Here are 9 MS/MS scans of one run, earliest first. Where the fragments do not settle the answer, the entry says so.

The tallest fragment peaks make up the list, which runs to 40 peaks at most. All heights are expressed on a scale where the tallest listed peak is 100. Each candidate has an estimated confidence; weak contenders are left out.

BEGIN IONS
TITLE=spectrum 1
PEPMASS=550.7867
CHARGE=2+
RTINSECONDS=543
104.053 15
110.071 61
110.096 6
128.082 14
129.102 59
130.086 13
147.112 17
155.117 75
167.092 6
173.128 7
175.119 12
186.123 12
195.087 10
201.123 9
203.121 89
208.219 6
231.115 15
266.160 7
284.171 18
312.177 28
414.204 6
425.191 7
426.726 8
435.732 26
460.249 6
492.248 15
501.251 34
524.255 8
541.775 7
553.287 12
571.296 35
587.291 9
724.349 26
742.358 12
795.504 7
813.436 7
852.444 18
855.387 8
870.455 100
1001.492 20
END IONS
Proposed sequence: VMGGGKPW[Trp->Kynurenin]HK (very likely, 90%)
Modifications: oxidation to kynurenine on W8 | Formula: C49H77N15O12S | Calculated mass: 1099.5597 Da | Matched intensity: 65% | Bonds covered: 6 of 9 | Protein: Cysteine and glycine-rich protein 3 (CSRP3, P50461) | Species: Homo sapiens
Ion assignments:
immonium M	104.053
immonium H	110.071
y1-H2O	129.102
y1-NH3	130.086
y1	147.112
int GK	186.123
a2	203.121
b2	231.115
y2-H2O	266.160
y2	284.171
int PW[Trp->Kynurenin]H	425.191
y8²⁺	435.732
y9²⁺	501.251
precursor-H2O²⁺	541.775
y4-H2O	553.287
y4	571.296
y7	813.436
y8	870.455
y9	1001.492

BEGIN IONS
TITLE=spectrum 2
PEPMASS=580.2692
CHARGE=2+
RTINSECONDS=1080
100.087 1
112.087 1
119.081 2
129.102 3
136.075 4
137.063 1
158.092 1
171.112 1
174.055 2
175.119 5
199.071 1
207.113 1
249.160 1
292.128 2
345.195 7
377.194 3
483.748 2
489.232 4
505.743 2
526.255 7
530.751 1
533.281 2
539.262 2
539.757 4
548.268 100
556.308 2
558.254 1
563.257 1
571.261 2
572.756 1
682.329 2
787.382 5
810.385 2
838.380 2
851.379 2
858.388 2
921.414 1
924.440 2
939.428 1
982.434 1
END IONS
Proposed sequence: TW[Trp->Kynurenin]DRFQM[Oxidation]R (toss-up, 40%)
Ion assignments:
immonium R-NH3	112.087
y1-NH3	158.092
y1	175.119
b2	292.128
y5-CH4SO²⁺	345.195
y5²⁺	377.194
y4-CH4SO	533.281
precursor-CH4SO²⁺	548.268
b4	563.257
precursor-H2O²⁺	571.261
a6	810.385
b6	838.380
y6-NH3	851.379
b7-CH4SO	921.414

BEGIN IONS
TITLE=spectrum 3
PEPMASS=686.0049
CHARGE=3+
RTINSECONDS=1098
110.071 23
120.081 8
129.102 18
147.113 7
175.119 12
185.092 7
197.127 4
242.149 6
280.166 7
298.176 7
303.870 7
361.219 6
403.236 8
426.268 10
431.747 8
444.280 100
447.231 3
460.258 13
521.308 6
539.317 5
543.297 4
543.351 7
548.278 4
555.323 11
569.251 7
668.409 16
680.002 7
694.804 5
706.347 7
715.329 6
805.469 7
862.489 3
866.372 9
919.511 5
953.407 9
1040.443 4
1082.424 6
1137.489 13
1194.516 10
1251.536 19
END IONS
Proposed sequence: RVLGQ[Deamidated]LHGGPSSC[Carbamidomethyl]SATGTNR (very likely, 90%)
Modifications: deamidation on Q5 and carbamidomethylation on C13 | Formula: C82H138N30O30S | Calculated mass: 2054.9916 Da | Matched intensity: 52% | Bonds covered: 12 of 19 | Protein: Protease 1 (P15636) | Species: Achromobacter lyticus
Ion assignments:
immonium H	110.071
b2-NH3²⁺	120.081
y1	175.119
int PS	185.092
b7²⁺	403.236
b8²⁺	431.747
y4	447.231
b9²⁺	460.258
b11-H2O²⁺	543.297
y5	548.278
b5	555.323
y11²⁺	569.251
b6	668.409
precursor-H2O³⁺	680.002
y14²⁺	694.804
y7	706.347
b7	805.469
b8	862.489
y8	866.372
b9	919.511
y9	953.407
y10	1040.443
y11	1137.489
y12	1194.516
y13	1251.536

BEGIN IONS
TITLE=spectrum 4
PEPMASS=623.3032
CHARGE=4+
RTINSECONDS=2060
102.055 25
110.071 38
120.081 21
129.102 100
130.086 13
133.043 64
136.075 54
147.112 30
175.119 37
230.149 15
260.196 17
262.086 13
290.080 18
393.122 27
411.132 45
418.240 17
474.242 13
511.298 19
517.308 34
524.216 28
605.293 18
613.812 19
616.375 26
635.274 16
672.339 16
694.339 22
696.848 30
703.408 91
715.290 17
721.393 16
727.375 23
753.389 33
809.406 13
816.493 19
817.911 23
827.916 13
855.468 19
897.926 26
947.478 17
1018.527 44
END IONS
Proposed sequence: TKEYTAC[Carbamidomethyl]ELM[Oxidation]NIYKTDNHLK selected as M+2 (near certain, 99%)
Modifications: carbamidomethylation on C7 and oxidation on M10 | Formula: C107H170N28O36S2 | Calculated mass: 2487.1774 Da | Matched intensity: 57% | Bonds covered: 11 of 19 | Protein: Phenylalanine--tRNA ligase beta subunit (FARSB, Q9NSD9) | Species: Homo sapiens
Ion assignments:
immonium E	102.055
immonium H	110.071
y1-H2O	129.102
y1-NH3	130.086
immonium C(cam)	133.043
immonium Y	136.075
y1	147.112
b2	230.149
y2	260.196
y4	511.298
b5-H2O	605.293
b6	694.339
y11²⁺	696.848
y12-CH4SO²⁺	721.393
y6	727.375
y12²⁺	753.389
y13-NH3²⁺	809.406
y13²⁺	817.911
y7	855.468
y14²⁺	897.926
y8	1018.527

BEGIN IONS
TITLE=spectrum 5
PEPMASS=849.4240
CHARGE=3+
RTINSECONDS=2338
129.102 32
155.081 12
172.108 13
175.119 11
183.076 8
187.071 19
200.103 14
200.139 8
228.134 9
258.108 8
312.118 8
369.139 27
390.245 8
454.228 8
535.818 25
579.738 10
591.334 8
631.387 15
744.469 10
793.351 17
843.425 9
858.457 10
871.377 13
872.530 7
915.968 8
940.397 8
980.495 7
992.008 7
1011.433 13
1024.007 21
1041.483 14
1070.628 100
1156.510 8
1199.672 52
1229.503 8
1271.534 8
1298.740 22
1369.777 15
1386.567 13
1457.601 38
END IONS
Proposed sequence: QAEGLSEDGAAM[Oxidation]AVEPTQIQLSKR selected as M+1 (near certain, 99%)
Modifications: oxidation on M12 | Formula: C105H177N31O40S | Calculated mass: 2544.2490 Da | Matched intensity: 70% | Bonds covered: 14 of 23 | Protein: Dystrophin (DMD, P11532) | Species: Homo sapiens
Ion assignments:
a2	172.108
y1	175.119
b2-NH3	183.076
int EG	187.071
b2	200.103
int AEG	258.108
b3-NH3	312.118
b4-NH3	369.139
y3	390.245
y9²⁺	535.818
y10-H2O²⁺	591.334
y5	631.387
y6	744.469
y16²⁺	858.457
y7	872.530
y17²⁺	915.968
b10-H2O	940.397
y18²⁺	980.495
y19-CH4SO²⁺	992.008
b11-H2O	1011.433
y19²⁺	1024.007
y9	1070.628
y10	1199.672
b13-H2O	1229.503
y11	1298.740
y12	1369.777

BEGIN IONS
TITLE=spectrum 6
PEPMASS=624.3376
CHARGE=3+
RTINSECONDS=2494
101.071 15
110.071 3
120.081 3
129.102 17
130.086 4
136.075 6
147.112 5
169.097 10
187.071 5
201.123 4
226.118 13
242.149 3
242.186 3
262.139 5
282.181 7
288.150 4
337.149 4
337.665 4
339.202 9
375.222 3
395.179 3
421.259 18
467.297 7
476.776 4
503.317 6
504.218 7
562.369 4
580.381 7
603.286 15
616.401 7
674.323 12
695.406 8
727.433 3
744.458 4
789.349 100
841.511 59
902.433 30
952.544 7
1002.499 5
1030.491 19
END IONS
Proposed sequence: RW[Dioxidation]EVADLQPQLKIDK (very likely, 85%)
Modifications: dioxidation on W2 | Formula: C83H135N23O26 | Calculated mass: 1869.9949 Da | Matched intensity: 90% | Bonds covered: 12 of 14 | Protein: Cytochrome b-c1 complex subunit 2, mitochondrial (UQCRC2, P22695) | Species: Homo sapiens
Ion assignments:
immonium Q	101.071
y1-H2O	129.102
y1-NH3	130.086
y1	147.112
int AD	187.071
int QP	226.118
int LQ	242.149
int LK	242.186
y2	262.139
b5²⁺	337.665
int LQP	339.202
y3	375.222
b6²⁺	395.179
y7²⁺	421.259
int PQLK	467.297
y8-NH3²⁺	476.776
y4	503.317
b3	504.218
int PQLKI	580.381
b4	603.286
y5	616.401
b5	674.323
int PQLKID	695.406
y6-NH3	727.433
y6	744.458
b6	789.349
y7	841.511
b7	902.433
y8-NH3	952.544
a8	1002.499
b8	1030.491

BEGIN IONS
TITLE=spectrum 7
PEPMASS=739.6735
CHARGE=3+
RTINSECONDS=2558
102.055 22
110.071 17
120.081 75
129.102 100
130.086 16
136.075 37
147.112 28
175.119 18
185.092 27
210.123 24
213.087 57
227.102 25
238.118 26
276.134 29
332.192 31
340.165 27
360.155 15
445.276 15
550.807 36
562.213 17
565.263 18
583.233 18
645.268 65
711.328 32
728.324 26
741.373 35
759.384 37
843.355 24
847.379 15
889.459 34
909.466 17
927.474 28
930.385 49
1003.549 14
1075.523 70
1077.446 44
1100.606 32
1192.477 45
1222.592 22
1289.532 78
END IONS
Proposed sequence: ETKLSAEPAPDFSDYSEMAK selected as M+1 (very likely, 90%)
Modifications: none | Formula: C96H146N22O36S | Calculated mass: 2214.9991 Da | Matched intensity: 64% | Bonds covered: 9 of 19 | Protein: Reticulon-4 (RTN4, Q9NQC3) | Species: Homo sapiens
Ion assignments:
a1	102.055
immonium F	120.081
y1-H2O	129.102
y1-NH3	130.086
immonium Y	136.075
y1	147.112
b2-H2O	213.087
int EP	227.102
int PDF	360.155
int PDFSD	562.213
y5	565.263
y11²⁺	645.268
y6	728.324
b7-H2O	741.373
b7	759.384
y7	843.355
b9-H2O	909.466
b9	927.474
y8	930.385
y9	1077.446
y10	1192.477
y11	1289.532

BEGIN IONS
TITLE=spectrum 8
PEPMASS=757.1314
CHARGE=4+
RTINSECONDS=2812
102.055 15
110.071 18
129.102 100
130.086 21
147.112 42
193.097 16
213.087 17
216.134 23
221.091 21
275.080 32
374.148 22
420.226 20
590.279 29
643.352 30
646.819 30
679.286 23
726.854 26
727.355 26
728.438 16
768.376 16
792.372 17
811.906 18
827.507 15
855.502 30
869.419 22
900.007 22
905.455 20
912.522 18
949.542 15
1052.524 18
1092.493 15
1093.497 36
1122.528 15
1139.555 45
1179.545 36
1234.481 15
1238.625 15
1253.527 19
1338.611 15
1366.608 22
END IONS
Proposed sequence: VRSGVSGIVGM[Oxidation]EVDGLPFHNTHAEMIQK selected as M+1 (very likely, 90%)
Modifications: oxidation on M11 | Formula: C130H210N38O41S2 | Calculated mass: 3023.4957 Da | Matched intensity: 41% | Bonds covered: 7 of 27 | Protein: D-glutamate cyclase, mitochondrial (DGLUCY, Q7Z3D6) | Species: Homo sapiens
Ion assignments:
immonium E	102.055
immonium H	110.071
y1-H2O	129.102
y1-NH3	130.086
y1	147.112
b7	643.352
y12²⁺	726.854
y12²⁺ 13C	727.355
y14²⁺	811.906
a9	827.507
b9	855.502
y15²⁺	869.419
b10	912.522
y11-NH3	1338.611

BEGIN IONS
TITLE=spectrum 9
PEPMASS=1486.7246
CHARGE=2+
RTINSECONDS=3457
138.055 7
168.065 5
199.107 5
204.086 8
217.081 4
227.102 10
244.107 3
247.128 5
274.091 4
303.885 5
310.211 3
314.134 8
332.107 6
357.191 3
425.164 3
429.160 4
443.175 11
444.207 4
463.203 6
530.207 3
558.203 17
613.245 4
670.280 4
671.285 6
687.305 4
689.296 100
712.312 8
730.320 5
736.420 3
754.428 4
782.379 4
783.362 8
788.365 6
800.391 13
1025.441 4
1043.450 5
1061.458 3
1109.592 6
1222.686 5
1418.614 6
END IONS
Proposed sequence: GWISENIPIVITTEPTDDTTVPESEDL selected as M+1 (very likely, 90%)
Modifications: none | Formula: C130H203N29O50 | Calculated mass: 2970.4234 Da | Matched intensity: 79% | Bonds covered: 11 of 26 | Protein: Myozenin-2 (MYOZ2, Q9NPC6) | Species: Homo sapiens
Ion assignments:
int PT	199.107
int SE	217.081
int EP	227.102
b2	244.107
y2	247.128
int PIV	310.211
int PTD	314.134
int TDD	332.107
b3	357.191
int PTDD	429.160
int EPTD	443.175
int ISEN	444.207
y4	463.203
int PTDDT	530.207
int PESED	558.203
b6-NH3	670.280
y6-H2O	671.285
b6	687.305
y6	689.296
b7-H2O	782.379
b7-NH3	783.362
y7	788.365
b7	800.391
b10	1109.592
b11	1222.686
y13	1418.614

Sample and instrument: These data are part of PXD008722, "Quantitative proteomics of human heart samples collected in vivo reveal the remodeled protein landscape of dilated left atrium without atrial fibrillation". The sample material stems from Homo sapiens. Sample conditions: material: right atrium biopsy; clinical group: mitral valve regurgitation; fraction: 12. The peptides result from digestion with trypsin. Measured on Q Exactive (HCD).